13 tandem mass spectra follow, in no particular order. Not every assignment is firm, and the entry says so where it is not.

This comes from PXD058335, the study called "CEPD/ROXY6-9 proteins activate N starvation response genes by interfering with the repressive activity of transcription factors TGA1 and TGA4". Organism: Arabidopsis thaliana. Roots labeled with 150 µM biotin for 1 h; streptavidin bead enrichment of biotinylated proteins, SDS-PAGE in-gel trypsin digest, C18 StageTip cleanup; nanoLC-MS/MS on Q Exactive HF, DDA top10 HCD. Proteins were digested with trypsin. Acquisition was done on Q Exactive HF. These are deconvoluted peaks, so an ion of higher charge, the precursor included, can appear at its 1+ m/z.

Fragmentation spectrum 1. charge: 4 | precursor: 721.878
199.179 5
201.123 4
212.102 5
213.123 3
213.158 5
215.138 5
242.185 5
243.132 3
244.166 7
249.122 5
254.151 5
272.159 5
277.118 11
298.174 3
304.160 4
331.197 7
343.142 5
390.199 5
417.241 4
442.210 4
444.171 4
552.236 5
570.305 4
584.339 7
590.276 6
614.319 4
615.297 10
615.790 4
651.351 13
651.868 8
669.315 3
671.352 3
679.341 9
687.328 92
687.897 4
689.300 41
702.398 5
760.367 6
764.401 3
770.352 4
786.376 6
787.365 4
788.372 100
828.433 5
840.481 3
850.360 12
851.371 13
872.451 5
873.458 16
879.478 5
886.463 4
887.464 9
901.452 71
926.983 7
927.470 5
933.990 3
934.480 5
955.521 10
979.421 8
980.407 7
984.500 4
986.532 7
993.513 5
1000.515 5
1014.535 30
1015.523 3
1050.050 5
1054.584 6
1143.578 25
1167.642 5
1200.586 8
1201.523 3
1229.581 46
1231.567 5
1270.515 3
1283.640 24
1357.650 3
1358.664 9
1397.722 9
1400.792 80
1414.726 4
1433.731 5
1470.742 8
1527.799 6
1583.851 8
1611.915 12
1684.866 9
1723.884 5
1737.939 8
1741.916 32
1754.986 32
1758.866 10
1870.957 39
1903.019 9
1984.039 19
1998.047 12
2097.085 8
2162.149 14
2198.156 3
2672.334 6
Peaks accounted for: 244.166 y2, 331.197 y3, 590.276 y6, 687.328 y7, 1229.581 y12, 615.297 y12++, 679.341 y13++, 1470.742 y14, 1583.851 y15, 1684.866 y16, 1741.916 y17, 1870.957 y18, 1984.039 y19, 2672.334 y25, 213.123 b2, 552.236 b5, 689.300 b6, 788.372 b7, 901.452 b8, 1014.535 b9, 1143.578 b10, 1200.586 b11, 1414.726 b13, 1527.799 b14, 764.401 b14++, 933.990 b17++, 1998.047 b18, 2097.085 b19, 2198.156 b20, 669.315 y7-H2O, 1723.884 y17-H2O, 926.983 y18-H2O++, 927.470 y18-NH3++, 770.352 b7-H2O, 1283.640 b12-H2O, 272.159 a3, 760.367 a7, 873.458 a8, 201.123 internal LS, 212.102 internal PN, 213.158 internal VL, 215.138 internal TL, 242.185 internal LK, 243.132 internal LE, 298.174 internal VTP, 343.142 internal PNM, 442.210 internal PNMV, 444.171 internal PGSDS
Shortlist:
1. [Formyl]-ALSDHHVLLEGTLLKPNMVTPGSDSPK (confidence 0.60)
2. ALS[Formyl]DHHVLLEGTLLKPNMVTPGSDSPK (confidence 0.10)
The peaks do not settle the modification site.

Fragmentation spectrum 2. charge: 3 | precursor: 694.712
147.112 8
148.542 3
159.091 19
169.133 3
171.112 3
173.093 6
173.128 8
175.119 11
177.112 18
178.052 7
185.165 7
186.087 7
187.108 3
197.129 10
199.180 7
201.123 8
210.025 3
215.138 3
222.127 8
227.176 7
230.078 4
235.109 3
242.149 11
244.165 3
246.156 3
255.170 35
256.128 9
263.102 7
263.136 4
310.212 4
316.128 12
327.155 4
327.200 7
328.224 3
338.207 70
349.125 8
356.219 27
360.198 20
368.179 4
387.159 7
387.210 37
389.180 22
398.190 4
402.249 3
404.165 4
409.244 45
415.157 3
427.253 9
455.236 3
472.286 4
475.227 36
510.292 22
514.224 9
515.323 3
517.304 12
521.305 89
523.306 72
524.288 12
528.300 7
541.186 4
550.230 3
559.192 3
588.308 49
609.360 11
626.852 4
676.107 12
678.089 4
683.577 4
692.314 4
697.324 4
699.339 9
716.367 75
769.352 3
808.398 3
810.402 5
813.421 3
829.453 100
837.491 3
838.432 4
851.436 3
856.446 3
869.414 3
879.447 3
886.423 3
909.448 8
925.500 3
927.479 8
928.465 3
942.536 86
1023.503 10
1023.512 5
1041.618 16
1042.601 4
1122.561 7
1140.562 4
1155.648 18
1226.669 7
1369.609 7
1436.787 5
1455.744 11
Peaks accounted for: 175.119 y1, 246.156 y2, 360.198 y3, 475.227 y4, 588.308 y5, 716.367 y6, 829.453 y7, 942.536 y8, 1041.618 y9, 521.305 y9++, 1155.648 y10, 1226.669 y11, 1455.744 y13, 255.170 b2, 356.219 b3, 427.253 b4, 528.300 b5, 856.446 b8, 927.479 b9, 699.339 y6-NH3, 925.500 y8-NH3, 338.207 b3-H2O, 409.244 b4-H2O, 510.292 b5-H2O, 609.360 b6-H2O, 838.432 b8-H2O, 1023.512 b10-H2O, 227.176 a2, 328.224 a3, 173.093 internal TA, 173.128 internal TV-CO, 186.087 internal NA, 197.129 internal LT-H2O, 201.123 internal TV, 215.138 internal LT, 230.078 internal DN, 242.149 internal LQ, 327.200 internal NVL, 415.157 internal DNAN
Shortlist:
1. [Formyl]-ILTATVDNANVLLQIDNAR (confidence 0.90)
Molecular formula: C89H152N26O31
Calculated mass: 2081.1117 Da
Protein match: Keratin, type I cytoskeletal 14 (KRT14, P02533)
Protein positions: 176-194
Taxon: Homo sapiens

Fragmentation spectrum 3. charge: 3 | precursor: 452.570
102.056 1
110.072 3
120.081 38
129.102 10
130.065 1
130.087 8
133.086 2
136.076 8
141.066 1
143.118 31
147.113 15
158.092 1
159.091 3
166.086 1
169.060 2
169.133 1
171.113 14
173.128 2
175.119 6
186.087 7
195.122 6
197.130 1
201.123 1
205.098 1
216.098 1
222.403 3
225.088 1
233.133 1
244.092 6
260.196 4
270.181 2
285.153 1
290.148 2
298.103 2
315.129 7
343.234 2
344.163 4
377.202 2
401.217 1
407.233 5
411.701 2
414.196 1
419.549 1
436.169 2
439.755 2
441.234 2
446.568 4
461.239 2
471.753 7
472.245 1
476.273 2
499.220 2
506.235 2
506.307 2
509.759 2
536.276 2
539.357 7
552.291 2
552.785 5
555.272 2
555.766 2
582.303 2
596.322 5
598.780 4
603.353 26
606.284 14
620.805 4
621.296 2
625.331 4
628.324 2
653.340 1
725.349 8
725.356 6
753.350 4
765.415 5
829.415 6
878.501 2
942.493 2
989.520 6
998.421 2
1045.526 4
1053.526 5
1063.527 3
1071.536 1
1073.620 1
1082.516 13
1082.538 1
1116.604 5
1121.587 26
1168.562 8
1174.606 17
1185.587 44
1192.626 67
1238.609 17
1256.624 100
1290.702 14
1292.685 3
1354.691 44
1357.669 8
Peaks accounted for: nothing assigned
Shortlist: unassigned

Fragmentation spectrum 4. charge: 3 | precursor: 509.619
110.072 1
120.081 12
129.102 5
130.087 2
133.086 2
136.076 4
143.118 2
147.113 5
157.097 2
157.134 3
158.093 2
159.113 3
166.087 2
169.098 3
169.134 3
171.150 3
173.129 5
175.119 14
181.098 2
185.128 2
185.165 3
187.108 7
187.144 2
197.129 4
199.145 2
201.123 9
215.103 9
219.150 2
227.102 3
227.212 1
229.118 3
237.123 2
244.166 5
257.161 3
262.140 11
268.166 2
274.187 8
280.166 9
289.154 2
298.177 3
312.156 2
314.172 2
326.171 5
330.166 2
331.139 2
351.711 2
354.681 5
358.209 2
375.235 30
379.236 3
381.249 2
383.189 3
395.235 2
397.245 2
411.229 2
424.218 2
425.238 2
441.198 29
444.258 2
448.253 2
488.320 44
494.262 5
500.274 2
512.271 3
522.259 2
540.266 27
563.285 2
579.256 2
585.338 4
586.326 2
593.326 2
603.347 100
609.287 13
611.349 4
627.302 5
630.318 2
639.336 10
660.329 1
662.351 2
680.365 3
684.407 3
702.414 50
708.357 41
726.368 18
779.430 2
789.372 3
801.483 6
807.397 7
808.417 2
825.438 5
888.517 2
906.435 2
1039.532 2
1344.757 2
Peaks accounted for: 175.119 y1, 274.187 y2, 375.235 y3, 488.320 y4, 603.347 y5, 702.414 y6, 351.711 y6++, 801.483 y7, 197.129 b2, 298.177 b3, 397.245 b4, 512.271 b5, 726.368 b7, 825.438 b8, 1039.532 b10, 158.093 y1-NH3, 257.161 y2-NH3, 358.209 y3-NH3, 585.338 y5-H2O, 586.326 y5-NH3, 684.407 y6-H2O, 280.166 b3-H2O, 379.236 b4-H2O, 494.262 b5-H2O, 593.326 b6-H2O, 708.357 b7-H2O, 169.134 a2, 171.150 internal VV-CO, 173.129 internal TV-CO, 187.108 internal VD-CO, 199.145 internal VV, 201.123 internal TV, 215.103 internal VD, 229.118 internal DL, 312.156 internal DLT-H2O, 314.172 internal VDV, 330.166 internal DLT, 627.302 internal PTVDVS[Formyl]
Shortlist:
1. VPTVDVS[Formyl]VVDLTVR (confidence 0.15)
2. [Formyl]-VPTVDVSVVDLTVR (confidence 0.15)
The peaks do not settle the modification site.

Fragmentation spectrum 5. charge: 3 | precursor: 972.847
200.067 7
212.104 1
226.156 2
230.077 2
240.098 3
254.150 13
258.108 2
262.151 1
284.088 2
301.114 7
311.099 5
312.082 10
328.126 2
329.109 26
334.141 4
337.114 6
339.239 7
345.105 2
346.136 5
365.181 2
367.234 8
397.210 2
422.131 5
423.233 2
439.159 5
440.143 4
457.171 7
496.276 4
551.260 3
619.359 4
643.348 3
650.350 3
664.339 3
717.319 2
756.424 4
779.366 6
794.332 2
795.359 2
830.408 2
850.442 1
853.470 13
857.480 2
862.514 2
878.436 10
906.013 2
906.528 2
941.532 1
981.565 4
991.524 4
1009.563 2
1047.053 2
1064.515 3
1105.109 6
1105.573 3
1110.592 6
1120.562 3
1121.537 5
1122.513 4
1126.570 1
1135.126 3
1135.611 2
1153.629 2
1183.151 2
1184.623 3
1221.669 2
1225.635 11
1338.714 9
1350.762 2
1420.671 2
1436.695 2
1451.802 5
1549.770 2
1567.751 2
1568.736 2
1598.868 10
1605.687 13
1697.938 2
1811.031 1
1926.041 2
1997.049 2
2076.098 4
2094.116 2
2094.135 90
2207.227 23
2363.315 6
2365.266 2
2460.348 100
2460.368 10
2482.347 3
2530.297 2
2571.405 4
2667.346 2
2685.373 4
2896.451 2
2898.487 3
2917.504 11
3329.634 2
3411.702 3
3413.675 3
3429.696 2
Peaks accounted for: 423.233 y3, 619.359 y5, 756.424 y6, 853.470 y7, 981.565 y8, 1110.592 y9, 1225.635 y10, 1338.714 y11, 1451.802 y12, 1598.868 y13, 1697.938 y14, 1811.031 y15, 906.013 y15++, 1926.041 y16, 2094.135 y18, 2207.227 y19, 2363.315 y21, 2460.368 y22, 200.067 b2, 329.109 b3, 457.171 b4, 1221.669 y22-H2O++, 2571.405 y23-NH3, 311.099 b3-H2O, 312.082 b3-NH3, 439.159 b4-H2O, 440.143 b4-NH3, 301.114 a3, 226.156 internal KP, 240.098 internal EQ-H2O, 254.150 internal PGV, 258.108 internal EQ, 367.234 internal PGVI, 397.210 internal IPAD, 496.276 internal PADLV, 643.348 internal PADLVF
Shortlist:
1. [Formyl]-GNEQPGVIPADLVFIIDEKPHPVFTR (confidence 0.85)
Molecular formula: C134H206N34O39
Calculated mass: 2915.5181 Da
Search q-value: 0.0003

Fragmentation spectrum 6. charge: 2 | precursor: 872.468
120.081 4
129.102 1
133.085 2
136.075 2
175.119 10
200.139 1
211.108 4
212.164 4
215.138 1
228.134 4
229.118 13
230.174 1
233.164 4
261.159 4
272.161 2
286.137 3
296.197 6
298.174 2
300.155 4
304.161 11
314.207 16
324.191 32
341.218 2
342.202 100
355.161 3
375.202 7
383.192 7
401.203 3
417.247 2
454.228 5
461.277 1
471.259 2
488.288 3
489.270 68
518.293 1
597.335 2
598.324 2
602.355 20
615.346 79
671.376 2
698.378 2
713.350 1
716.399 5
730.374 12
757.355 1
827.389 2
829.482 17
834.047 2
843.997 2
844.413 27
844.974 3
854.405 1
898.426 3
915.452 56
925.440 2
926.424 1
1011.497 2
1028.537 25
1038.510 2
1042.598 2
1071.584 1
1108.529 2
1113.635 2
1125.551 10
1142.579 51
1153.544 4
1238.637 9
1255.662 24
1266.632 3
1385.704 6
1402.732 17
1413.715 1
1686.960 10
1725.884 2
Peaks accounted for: 175.119 y1, 304.161 y2, 417.247 y3, 518.293 y4, 615.346 y5, 730.374 y6, 844.413 y7, 915.452 y8, 1028.537 y9, 1142.579 y10, 1255.662 y11, 1402.732 y12, 229.118 b2, 342.202 b3, 489.270 b4, 602.355 b5, 716.399 b6, 829.482 b7, 597.335 y5-H2O, 598.324 y5-NH3, 713.350 y6-NH3, 827.389 y7-NH3, 898.426 y8-NH3, 1125.551 y10-NH3, 1238.637 y11-NH3, 1385.704 y12-NH3, 211.108 b2-H2O, 324.191 b3-H2O, 471.259 b4-H2O, 314.207 a3, 461.277 a4, 200.139 internal LN-CO, 215.138 internal TL, 228.134 internal LN, 233.164 internal LF-CO, 261.159 internal LF, 341.218 internal LNL, 375.202 internal FLN, 488.288 internal LFLN, 120.081 imm F
Shortlist:
1. [Formyl]-VTLFLNLANDPTIER (confidence 0.85)
Molecular formula: C78H126N20O25
Calculated mass: 1742.9203 Da
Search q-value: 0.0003

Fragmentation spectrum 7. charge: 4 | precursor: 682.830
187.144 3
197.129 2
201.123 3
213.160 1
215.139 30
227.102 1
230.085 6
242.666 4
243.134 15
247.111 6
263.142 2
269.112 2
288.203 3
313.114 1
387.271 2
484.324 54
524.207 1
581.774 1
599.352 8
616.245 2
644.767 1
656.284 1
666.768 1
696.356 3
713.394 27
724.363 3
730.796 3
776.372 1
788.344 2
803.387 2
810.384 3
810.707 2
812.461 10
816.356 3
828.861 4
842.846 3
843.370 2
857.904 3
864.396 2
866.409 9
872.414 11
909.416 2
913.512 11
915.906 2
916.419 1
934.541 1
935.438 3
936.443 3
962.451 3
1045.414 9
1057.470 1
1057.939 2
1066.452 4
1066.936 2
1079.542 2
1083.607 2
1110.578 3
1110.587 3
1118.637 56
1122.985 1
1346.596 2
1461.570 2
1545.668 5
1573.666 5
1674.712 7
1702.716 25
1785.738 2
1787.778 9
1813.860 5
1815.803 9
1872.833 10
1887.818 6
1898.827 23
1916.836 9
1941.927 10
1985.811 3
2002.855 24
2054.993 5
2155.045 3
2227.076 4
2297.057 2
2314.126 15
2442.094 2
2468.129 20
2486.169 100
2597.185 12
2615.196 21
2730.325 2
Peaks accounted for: 288.203 y2, 387.271 y3, 484.324 y4, 242.666 y4++, 599.352 y5, 713.394 y6, 812.461 y7, 913.512 y8, 1083.607 y10, 776.372 y14++, 857.904 y15++, 1813.860 y16, 1941.927 y17, 2054.993 y18, 2227.076 y20, 2314.126 y21, 2486.169 y23, 2615.196 y24, 243.134 b2, 1702.716 b16, 1815.803 b17, 1916.836 b18, 962.451 y17-H2O++, 2468.129 y23-H2O, 2597.185 y24-H2O, 656.284 b7-H2O, 1898.827 b18-H2O, 215.139 a2, 1674.712 a16, 197.129 internal PV, 201.123 internal TV, 213.160 internal VL
Shortlist:
1. LEGDSATIQVYEETAGLTVNDPVLR, carrying a calcium ion in place of two protons (+37.947 Da) at an undetermined site (confidence 0.90)
Protein match: V-type proton ATPase catalytic subunit A (VHA-A, O23654)
Protein positions: 60-84
Taxon: Arabidopsis thaliana

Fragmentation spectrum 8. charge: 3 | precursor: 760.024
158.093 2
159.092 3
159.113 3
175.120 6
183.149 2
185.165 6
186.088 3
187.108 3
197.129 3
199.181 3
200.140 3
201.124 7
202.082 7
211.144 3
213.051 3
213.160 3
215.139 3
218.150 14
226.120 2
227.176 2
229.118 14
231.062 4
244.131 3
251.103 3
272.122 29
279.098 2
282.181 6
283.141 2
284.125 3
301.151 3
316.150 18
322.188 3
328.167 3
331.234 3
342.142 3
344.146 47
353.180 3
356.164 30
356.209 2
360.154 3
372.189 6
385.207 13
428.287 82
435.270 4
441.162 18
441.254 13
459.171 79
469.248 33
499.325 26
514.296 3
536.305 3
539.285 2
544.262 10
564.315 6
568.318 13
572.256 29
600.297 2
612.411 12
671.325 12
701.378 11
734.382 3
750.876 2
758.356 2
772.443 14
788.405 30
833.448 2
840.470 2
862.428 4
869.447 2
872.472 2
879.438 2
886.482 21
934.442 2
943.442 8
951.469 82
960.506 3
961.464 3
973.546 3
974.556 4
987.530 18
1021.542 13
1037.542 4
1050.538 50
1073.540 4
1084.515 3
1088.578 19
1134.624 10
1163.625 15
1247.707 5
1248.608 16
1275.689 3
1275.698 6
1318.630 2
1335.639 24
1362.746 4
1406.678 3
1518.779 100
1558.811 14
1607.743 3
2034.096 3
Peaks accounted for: 218.150 y2, 331.234 y3, 428.287 y4, 499.325 y5, 612.411 y6, 772.443 y7, 886.482 y8, 987.530 y9, 1088.578 y10, 1248.608 y11, 1335.639 y12, 1406.678 y13, 1607.743 y15, 231.062 b2, 344.146 b3, 459.171 b4, 572.256 b5, 671.325 b6, 758.356 b7, 943.442 b9, 200.140 y2-H2O, 201.124 y2-NH3, 869.447 y8-NH3, 213.051 b2-H2O, 441.162 b4-H2O, 316.150 a3, 544.262 a5, 158.093 internal NA-CO, 159.113 internal VS-CO, 183.149 internal PL-CO, 185.165 internal IV-CO, 186.088 internal NA, 187.108 internal VS, 202.082 internal SN, 211.144 internal PL, 213.160 internal IV, 229.118 internal DL, 282.181 internal LAP, 283.141 internal VSN-H2O, 301.151 internal VSN, 360.154 internal SNAS, 372.189 internal VSNA
Shortlist:
1. [Formyl]-SDLDIVSNASC[Carbamidomethyl]TTNC[Carbamidomethyl]LAPLAK (confidence 0.80)
2. S[Formyl]DLDIVSNASC[Carbamidomethyl]TTNC[Carbamidomethyl]LAPLAK (confidence 0.05)
The peaks do not settle the modification site.

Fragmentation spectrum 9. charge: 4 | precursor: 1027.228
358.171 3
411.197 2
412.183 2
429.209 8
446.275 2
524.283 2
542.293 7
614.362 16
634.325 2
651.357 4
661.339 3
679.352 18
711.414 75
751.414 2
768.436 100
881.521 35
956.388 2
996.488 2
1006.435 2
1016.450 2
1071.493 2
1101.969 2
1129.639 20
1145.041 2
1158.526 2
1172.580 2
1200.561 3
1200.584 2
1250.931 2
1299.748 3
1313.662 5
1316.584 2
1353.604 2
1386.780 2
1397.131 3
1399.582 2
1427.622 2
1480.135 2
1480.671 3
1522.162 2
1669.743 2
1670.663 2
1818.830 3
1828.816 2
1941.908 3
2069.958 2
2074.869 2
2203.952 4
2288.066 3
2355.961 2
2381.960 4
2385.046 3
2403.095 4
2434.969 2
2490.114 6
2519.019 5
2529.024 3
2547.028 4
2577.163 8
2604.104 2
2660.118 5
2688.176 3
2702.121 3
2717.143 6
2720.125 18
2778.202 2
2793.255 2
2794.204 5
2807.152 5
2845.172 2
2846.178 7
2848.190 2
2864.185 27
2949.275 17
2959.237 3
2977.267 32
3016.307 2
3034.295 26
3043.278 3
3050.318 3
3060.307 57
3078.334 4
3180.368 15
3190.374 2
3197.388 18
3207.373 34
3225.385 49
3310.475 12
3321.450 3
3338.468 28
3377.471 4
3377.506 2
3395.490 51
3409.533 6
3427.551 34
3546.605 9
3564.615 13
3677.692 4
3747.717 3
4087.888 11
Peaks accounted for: nothing assigned
Shortlist: no peptide assigned

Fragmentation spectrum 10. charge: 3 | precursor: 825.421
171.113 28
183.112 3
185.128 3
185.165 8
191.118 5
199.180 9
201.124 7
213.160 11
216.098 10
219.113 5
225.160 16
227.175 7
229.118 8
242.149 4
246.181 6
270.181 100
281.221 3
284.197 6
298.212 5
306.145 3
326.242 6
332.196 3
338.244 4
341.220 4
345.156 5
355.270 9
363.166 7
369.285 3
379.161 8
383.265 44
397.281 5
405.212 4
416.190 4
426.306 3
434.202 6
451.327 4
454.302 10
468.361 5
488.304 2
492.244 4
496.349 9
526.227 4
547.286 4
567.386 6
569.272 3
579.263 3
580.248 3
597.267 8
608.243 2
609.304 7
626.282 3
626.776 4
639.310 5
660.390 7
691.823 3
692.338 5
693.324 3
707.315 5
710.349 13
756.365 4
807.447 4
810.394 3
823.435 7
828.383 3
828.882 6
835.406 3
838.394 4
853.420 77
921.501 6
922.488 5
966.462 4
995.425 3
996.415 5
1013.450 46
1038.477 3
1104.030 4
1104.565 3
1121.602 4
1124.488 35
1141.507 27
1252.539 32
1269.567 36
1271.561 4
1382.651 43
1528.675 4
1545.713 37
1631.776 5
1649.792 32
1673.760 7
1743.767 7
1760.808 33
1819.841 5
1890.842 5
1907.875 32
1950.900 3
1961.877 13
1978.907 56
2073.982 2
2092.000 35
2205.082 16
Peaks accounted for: 246.181 y2, 609.304 y5, 756.365 y6, 853.420 y7, 1013.450 y8, 1141.507 y9, 1269.567 y10, 1382.651 y11, 691.823 y11++, 1545.713 y12, 1673.760 y13, 1760.808 y14, 1907.875 y15, 1978.907 y16, 2205.082 y18, 171.113 b2, 270.181 b3, 383.265 b4, 496.349 b5, 567.386 b6, 835.406 y7-H2O, 996.415 y8-NH3, 1124.488 y9-NH3, 1252.539 y10-NH3, 626.282 y10-H2O++, 626.776 y10-NH3++, 1528.675 y12-NH3, 828.383 y13-H2O++, 828.882 y13-NH3++, 1743.767 y14-NH3, 1890.842 y15-NH3, 1961.877 y16-NH3, 355.270 a4, 185.128 internal IA, 185.165 internal LV-CO, 191.118 internal AF-CO, 199.180 internal LI-CO, 213.160 internal LV, 216.098 internal SQ, 219.113 internal AF, 227.175 internal LI, 242.149 internal LQ, 298.212 internal LIA, 306.145 internal AFS, 326.242 internal LVL, 332.196 internal IAF, 345.156 internal FSQ-H2O, 363.166 internal FSQ, 379.161 internal SQY, 397.281 internal VLIA, 405.212 internal QYL, 434.202 internal AFSQ, 492.244 internal SQYL, 526.227 internal FSQY, 608.243 internal PFD[Dehydrated]EH, 707.315 internal PFD[Dehydrated]EHV
Shortlist:
1. GLVLIAFSQYLQQC[Carbamidomethyl]PFD[Dehydrated]EHVK (confidence 0.75)
2. GLVLIAFSQYLQQC[Carbamidomethyl]PFDE[Dehydrated]HVK (confidence 0.10)
The peaks do not settle the modification site.
Protein match: Albumin (ALB, P02769)
Protein positions: 45-65
Taxon: Bos taurus

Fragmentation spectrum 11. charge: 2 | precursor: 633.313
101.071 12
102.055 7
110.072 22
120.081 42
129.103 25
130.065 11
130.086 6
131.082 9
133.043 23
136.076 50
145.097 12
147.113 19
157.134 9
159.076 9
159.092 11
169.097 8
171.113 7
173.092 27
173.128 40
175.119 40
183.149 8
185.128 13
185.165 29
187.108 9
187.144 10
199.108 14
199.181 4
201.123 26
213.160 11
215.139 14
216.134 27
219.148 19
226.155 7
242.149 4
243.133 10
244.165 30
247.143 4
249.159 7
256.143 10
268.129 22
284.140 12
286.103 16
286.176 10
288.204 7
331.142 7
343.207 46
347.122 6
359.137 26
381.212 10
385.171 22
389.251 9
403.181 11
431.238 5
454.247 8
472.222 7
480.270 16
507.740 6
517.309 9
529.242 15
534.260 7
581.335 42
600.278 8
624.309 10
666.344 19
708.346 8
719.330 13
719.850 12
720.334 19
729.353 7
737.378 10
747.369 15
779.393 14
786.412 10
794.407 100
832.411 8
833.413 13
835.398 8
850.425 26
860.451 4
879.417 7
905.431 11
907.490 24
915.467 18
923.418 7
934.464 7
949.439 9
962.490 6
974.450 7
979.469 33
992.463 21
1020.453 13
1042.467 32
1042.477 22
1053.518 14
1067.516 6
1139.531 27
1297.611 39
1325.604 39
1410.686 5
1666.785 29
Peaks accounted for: 175.119 y1, 343.207 y3, 480.270 y4, 666.344 y5, 737.378 y6, 794.407 y7, 907.490 y8, 454.247 y8++, 1067.516 y9, 534.260 y9++, 199.108 b2, 359.137 b3, 472.222 b4, 529.242 b5, 600.278 b6, 923.418 b8, 1020.453 b9, 171.113 a2, 331.142 a3, 624.309 precursor-H2O++, 242.149 internal IGA, 110.072 imm H, 133.043 imm C(cam), 159.092 imm W
Shortlist:
1. [Formyl]-VAC[Carbamidomethyl]IGAWHPAR (confidence 0.85)
Molecular formula: C56H84N18O14S
Calculated mass: 1264.6135 Da
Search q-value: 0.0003

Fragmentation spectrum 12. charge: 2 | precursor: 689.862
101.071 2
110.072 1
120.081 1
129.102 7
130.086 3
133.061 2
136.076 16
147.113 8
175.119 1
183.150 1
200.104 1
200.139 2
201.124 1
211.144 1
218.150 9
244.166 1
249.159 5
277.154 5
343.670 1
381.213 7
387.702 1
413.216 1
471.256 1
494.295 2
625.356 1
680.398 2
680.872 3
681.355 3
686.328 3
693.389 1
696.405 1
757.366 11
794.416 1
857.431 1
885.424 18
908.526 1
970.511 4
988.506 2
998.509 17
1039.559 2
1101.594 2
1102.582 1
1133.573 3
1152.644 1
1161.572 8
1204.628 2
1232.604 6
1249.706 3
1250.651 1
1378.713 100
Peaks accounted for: 147.113 y1, 218.150 y2, 381.213 y3, 494.295 y4, 693.389 y6, 413.216 b3, 686.328 b5, 343.670 b5++, 757.366 b6, 885.424 b7, 998.509 b8, 1161.572 b9, 1232.604 b10, 129.102 y1-H2O, 130.086 y1-NH3, 200.139 y2-H2O, 201.124 y2-NH3, 857.431 a7, 970.511 a8, 1133.573 a9, 1378.713 precursor, 200.104 internal AQ, 249.159 internal LY-CO, 277.154 internal LY, 101.071 imm Q, 136.076 imm Y
Shortlist:
1. [Formyl]-IRDC[Carbamidomethyl]LAQLYAK (confidence 0.80)

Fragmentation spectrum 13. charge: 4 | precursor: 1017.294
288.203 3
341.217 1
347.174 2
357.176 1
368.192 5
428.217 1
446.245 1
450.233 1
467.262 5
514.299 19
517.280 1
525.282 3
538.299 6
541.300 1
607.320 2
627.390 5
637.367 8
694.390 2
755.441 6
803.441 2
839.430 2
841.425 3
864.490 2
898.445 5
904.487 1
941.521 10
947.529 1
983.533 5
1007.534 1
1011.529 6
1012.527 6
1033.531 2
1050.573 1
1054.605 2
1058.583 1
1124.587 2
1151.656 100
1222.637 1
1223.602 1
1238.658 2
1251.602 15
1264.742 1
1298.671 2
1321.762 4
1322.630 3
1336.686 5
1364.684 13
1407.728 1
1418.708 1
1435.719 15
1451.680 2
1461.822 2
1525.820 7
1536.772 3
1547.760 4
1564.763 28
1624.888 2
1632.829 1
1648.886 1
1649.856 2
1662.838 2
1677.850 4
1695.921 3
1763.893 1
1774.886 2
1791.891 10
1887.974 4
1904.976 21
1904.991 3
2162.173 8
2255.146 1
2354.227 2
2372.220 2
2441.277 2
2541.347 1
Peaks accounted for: 288.203 y2, 514.299 y4, 755.441 y6, 941.521 y7, 1054.605 y8, 1151.656 y9, 1264.742 y10, 1321.762 y11, 1525.820 y13, 1624.888 y14, 1695.921 y15, 2162.173 y20, 341.217 b3, 607.320 b5, 803.441 b7, 904.487 b8, 1033.531 b9, 1251.602 b10, 1364.684 b11, 1435.719 b12, 1564.763 b13, 1677.850 b14, 839.430 b14++, 1791.891 b15, 1904.976 b16, 2541.347 b23, 1461.822 y13-CH4SO, 1418.708 b12-NH3, 2255.146 b20-NH3, 1223.602 a10, 1336.686 a11, 1407.728 a12, 1536.772 a13, 1649.856 a14, 1763.893 a15, 357.176 internal QVE, 368.192 internal PAAQ, 428.217 internal AEIN, 467.262 internal PAAQV, 525.282 internal PLWQ, 538.299 internal PAAQVA
Shortlist:
1. LQVEHPVTEW[Dioxidation]IAEINLPAAQVAVGM[Oxidation]GIPLWQIPEIR (confidence 0.45)
2. LQVEHPVTEW[Dioxidation]IAEINLPAAQVAVGM[Oxidation]GIPLWQIPELR (confidence 0.45)
I/L variants: identical fragment masses.